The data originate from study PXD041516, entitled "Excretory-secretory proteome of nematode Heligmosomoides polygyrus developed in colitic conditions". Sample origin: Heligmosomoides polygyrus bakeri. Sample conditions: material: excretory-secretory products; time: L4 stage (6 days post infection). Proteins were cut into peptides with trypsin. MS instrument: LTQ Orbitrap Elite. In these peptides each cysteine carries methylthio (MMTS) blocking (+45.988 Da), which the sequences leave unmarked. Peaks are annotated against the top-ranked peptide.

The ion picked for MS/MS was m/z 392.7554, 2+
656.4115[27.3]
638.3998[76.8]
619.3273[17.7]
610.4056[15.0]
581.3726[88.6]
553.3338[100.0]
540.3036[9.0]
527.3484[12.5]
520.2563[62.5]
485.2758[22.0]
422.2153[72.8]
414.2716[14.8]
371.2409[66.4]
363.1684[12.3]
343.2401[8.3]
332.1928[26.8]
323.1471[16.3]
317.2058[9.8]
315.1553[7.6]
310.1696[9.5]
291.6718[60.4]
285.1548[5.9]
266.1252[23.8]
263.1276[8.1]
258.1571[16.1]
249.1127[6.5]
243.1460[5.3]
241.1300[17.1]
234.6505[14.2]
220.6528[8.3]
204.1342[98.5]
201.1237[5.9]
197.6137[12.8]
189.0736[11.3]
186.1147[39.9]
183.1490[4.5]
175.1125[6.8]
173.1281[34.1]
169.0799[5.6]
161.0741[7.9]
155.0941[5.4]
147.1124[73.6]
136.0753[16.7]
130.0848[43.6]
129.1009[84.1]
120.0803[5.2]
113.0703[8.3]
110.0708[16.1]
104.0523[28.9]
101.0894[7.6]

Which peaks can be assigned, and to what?
y1 +K = 147.1124, y2 +G = 204.1342, y4 +PL = 414.2716, b2 +TR = 258.1571, b3 +L = 371.2409, b4²⁺ +P = 234.6505, b5 +L = 581.3726, b6 +G = 638.3998, y1-H2O = 129.1009, y1-NH3 = 130.0848, b2-NH3 = 241.1300, a6 = 610.4056

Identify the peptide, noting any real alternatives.
TRLPLGK - probable

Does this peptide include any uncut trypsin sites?
The enzyme failed to cut after R2, giving a count of 1.

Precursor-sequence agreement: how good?
The computed m/z is 392.7556; the error is therefore -0.5 ppm.

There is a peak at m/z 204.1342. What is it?
The peak at m/z 204.1342 belongs to y2, i.e. the last 2 residues (GK), charge 1+.